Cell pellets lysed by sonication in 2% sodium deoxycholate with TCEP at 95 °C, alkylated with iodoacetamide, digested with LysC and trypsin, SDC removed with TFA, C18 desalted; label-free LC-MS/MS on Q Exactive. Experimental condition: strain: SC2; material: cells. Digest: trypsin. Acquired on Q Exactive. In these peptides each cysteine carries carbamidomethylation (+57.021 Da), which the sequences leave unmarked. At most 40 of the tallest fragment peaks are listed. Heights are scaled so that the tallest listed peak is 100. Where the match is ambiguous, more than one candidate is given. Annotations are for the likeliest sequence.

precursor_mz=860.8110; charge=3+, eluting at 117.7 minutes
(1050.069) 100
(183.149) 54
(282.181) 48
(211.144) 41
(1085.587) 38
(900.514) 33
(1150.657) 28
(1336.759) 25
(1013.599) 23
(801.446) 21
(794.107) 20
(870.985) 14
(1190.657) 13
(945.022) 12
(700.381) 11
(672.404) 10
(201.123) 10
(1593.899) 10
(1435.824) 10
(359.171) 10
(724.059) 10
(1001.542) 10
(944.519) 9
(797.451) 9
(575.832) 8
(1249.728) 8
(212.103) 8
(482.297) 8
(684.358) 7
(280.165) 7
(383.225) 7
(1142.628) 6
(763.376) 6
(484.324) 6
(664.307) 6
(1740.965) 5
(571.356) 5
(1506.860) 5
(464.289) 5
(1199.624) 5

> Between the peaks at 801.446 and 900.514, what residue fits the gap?
The peaks are 99.068 apart, matching valine (V) with residue mass 99.068.

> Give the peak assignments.
183.149: internal PI-CO
201.123: b2
211.144: internal PI
212.103: internal PN
280.165: b3-H2O
282.181: internal PIA
359.171: internal PNF
464.289: b5-H2O
482.297: b5
484.324: y4
571.356: y5
575.832: y10 2+
664.307: internal PNFFSA
672.404: y6
794.107: y22 3+
797.451: y15 2+
801.446: y7
870.985: y16 2+
900.514: y8
944.519: y17 2+
945.022: y17 2+ isotope
1001.542: y18 2+
1013.599: y9
1050.069: y19 2+
1085.587: y20 2+
1150.657: y10
1190.657: y22 2+
1249.728: y11
1336.759: y12
1435.824: y13
1506.860: y14
1593.899: y15
1740.965: y16

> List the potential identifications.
{"VTPIAPNFFSAVSVHLVETSPVLR": "99%"}